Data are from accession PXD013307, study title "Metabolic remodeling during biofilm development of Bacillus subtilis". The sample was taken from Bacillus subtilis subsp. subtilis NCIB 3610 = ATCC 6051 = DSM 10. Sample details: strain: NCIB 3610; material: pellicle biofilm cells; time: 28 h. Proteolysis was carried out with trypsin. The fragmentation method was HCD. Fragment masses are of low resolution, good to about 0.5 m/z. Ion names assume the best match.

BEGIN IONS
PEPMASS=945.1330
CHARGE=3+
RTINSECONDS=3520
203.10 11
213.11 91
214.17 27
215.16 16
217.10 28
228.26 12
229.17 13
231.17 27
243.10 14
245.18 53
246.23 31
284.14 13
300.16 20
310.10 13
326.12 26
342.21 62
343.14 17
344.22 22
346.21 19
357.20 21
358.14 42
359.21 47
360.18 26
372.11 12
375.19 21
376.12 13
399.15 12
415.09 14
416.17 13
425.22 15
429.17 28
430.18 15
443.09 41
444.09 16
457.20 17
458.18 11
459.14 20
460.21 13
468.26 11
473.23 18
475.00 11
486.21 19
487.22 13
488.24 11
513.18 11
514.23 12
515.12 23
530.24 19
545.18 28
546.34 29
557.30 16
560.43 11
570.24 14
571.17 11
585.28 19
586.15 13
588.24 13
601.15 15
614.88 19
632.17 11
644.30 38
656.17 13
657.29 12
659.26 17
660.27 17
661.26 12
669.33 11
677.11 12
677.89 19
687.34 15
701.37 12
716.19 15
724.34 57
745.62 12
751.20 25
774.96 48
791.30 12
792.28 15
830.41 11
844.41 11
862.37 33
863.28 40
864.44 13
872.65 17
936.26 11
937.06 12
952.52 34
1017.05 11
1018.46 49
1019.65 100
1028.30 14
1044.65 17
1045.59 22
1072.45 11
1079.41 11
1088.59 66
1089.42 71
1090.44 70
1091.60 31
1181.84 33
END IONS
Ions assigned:
y3 +IAR	359.21
y7	872.65
y13(2+)	751.20
y18(2+)	1044.65
b3 +ITE	344.22
b4 +E	473.23
b5 +W	659.26
Sequences that fit:
1) ITEEWSGQC[+57.0215]EIFPLDVGRLEDIAR (50%)
2) ITEEWSGQC[+57.0215]ELFPLDVGRLEDIAR (50%)
Neutral mass: 2832.377 Da